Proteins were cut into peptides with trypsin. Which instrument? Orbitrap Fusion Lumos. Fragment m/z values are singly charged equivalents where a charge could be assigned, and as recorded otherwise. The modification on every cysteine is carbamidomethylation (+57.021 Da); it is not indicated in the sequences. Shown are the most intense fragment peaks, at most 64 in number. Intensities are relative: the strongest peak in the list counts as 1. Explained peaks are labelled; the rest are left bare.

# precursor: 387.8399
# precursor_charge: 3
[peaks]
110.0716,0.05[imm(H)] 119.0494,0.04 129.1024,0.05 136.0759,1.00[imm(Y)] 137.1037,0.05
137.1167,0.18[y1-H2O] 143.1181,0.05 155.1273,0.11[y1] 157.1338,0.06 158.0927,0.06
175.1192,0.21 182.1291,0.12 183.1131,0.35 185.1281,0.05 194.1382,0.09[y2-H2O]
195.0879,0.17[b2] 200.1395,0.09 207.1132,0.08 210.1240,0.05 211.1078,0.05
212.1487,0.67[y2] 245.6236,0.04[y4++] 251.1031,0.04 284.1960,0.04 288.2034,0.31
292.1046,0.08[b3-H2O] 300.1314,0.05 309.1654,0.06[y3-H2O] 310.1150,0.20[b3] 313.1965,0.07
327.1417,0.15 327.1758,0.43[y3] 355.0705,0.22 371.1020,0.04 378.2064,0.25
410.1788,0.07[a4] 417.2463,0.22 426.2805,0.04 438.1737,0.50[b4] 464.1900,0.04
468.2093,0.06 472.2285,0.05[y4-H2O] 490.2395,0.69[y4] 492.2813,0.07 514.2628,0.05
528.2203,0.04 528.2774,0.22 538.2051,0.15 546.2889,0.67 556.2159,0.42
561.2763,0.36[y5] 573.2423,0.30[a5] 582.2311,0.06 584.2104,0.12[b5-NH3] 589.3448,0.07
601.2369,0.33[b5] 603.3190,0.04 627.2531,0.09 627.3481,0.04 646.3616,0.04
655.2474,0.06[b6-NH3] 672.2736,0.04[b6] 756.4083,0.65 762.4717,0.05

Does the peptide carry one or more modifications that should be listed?
Yes. To report: a heavy SILAC label on K10.

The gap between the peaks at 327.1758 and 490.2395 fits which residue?
The gap equals 163.0637 and corresponds to tyrosine (Y), which has a residue mass of 163.0633.

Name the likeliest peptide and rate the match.
GHDQYAYDGK(+8.01) (prob. 99%)

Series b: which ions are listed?
b2, b3, b4, b5 and b6.